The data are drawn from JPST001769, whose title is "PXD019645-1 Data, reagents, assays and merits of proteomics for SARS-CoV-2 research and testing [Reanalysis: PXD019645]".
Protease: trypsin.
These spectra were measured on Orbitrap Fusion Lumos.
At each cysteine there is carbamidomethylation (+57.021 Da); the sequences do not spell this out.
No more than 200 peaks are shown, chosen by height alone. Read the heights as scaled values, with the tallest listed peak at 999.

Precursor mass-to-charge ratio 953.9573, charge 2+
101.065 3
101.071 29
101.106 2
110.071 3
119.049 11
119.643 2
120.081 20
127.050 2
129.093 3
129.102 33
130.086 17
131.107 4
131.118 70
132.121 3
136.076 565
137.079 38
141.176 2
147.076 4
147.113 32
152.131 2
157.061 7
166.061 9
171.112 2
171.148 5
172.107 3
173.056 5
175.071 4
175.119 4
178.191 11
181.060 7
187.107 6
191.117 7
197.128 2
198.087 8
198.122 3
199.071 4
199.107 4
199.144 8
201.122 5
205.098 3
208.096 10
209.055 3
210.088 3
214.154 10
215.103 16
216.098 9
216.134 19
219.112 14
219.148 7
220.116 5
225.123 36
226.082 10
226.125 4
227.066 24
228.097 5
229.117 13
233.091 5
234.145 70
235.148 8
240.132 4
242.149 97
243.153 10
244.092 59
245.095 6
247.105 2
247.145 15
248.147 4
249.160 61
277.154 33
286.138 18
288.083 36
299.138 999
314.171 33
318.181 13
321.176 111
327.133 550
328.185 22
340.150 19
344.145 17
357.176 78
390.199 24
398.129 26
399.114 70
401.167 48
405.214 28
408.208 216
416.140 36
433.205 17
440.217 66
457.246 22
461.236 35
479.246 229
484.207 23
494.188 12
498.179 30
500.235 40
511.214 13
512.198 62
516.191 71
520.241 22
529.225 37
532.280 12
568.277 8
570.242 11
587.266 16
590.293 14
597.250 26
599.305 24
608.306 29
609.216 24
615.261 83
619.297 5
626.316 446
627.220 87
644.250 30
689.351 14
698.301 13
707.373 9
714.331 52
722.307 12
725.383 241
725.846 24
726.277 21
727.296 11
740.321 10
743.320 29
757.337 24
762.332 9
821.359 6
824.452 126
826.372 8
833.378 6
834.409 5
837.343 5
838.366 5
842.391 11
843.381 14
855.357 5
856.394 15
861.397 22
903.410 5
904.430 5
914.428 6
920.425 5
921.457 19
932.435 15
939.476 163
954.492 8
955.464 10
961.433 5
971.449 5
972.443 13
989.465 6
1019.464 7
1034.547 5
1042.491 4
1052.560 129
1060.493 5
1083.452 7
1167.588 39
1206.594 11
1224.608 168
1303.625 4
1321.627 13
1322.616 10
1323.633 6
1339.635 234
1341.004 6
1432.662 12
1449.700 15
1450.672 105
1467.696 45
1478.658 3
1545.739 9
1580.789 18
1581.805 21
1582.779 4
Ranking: {"YYLQDGDLDVVFASSSK": 0.99}
Mods: none | Monoisotopic mass: 1905.8996 Da | Mass error: +0.2 ppm | Matched intensity: 79% | Bonds covered: 15 of 16 | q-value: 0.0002 | Precursor neutral mass: 1905.900 Da
Peak identities: 147.113 = y1 | 234.145 = y2 | 321.176 = y3 | 408.208 = y4 | 479.246 = y5 | 626.316 = y6 | 725.383 = y7 | 824.452 = y8 | 939.476 = y9 | 1052.560 = y10 | 1167.588 = y11 | 1224.608 = y12 | 1339.635 = y13 | 1467.696 = y14 | 1580.789 = y15 | 327.133 = b2 | 440.217 = b3 | 568.277 = b4 | 740.321 = b6 | 855.357 = b7 | 1083.452 = b9 | 129.102 = y1-H2O | 130.086 = y1-NH3 | 216.134 = y2-H2O | 390.199 = y4-H2O | 461.236 = y5-H2O | 608.306 = y6-H2O | 707.373 = y7-H2O | 1034.547 = y10-H2O | 1206.594 = y12-H2O | 1321.627 = y13-H2O | 1450.672 = y14-NH3 | 722.307 = b6-H2O | 837.343 = b7-H2O | 299.138 = a2 | 147.076 = internal-SS-CO | 157.061 = internal-SS-H2O | 171.148 = internal-VV-CO | 173.056 = internal-DG | 175.071 = internal-SS | 187.107 = internal-DV-CO | 191.117 = internal-FA-CO | 199.144 = internal-VV | 201.122 = internal-DL-CO | 214.154 = internal-LQ-CO | 215.103 = internal-DV | 216.098 = internal-QD-CO | 219.112 = internal-FA | 219.148 = internal-VF-CO | 229.117 = internal-DL | 242.149 = internal-LQ | 244.092 = internal-QD | 247.145 = internal-VF | 249.160 = internal-YL-CO | 277.154 = internal-YL | 286.138 = internal-GDL | 288.083 = internal-DGD | 314.171 = internal-DVV | 318.181 = internal-VFA | 328.185 = internal-LDV | 344.145 = internal-DLD | 357.176 = internal-LQD | 401.167 = internal-DGDL | 405.214 = internal-YLQ | 416.140 = internal-QDGD | 520.241 = internal-YLQD | 101.071 = immonium Q | 101.106 = immonium K | 120.081 = immonium F | 136.076 = immonium Y | 137.079 = immonium Y isotope | 220.116 = internal-FA isotope | 235.148 = y2 isotope | 243.153 = internal-LQ isotope | 245.095 = internal-QD isotope | 248.147 = internal-VF isotope | 1581.805 = y15 isotope